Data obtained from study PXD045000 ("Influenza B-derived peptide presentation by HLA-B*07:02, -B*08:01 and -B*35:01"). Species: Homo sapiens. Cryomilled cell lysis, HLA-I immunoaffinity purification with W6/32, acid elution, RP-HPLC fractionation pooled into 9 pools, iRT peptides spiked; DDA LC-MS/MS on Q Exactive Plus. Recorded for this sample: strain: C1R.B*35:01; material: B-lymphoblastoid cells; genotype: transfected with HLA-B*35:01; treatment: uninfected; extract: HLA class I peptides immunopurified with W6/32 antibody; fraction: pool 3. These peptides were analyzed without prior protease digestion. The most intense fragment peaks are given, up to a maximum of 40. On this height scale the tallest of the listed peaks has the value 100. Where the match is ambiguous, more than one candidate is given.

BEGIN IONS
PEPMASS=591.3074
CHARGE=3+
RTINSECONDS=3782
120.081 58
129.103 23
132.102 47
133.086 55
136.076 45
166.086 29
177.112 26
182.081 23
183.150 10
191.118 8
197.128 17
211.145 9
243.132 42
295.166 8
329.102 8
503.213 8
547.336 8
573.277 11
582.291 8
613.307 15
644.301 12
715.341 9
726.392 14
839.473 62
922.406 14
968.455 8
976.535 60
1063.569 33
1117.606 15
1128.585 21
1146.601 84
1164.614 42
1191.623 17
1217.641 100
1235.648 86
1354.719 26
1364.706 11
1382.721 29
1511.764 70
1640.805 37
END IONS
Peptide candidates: {"NNRLDLLHSTAFEEL": "very high, 99%"}
PTMs: none | Molecular formula: C77H122N22O26 | Intensity explained: 67% | Backbone bonds with an ion: 10 of 14 | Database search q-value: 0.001 | From protein: Toll-like receptor 7 (TLR7, Q9NYK1) | Location: 551-565
Ions assigned: 1217.641 (b11-H2O) | 1235.648 (b11) | 1146.601 (b10-H2O) | 1511.764 (b13) | 839.473 (b7) | 976.535 (b8) | 120.081 (imm(F)) | 132.102 (y1) | 1164.614 (b10) | 243.132 (y2-H2O) | 1640.805 (b14) | 1063.569 (b9) | 1382.721 (b12) | 1354.719 (a12) | 613.307 (b5) | 726.392 (b6) | 1364.706 (b12-H2O)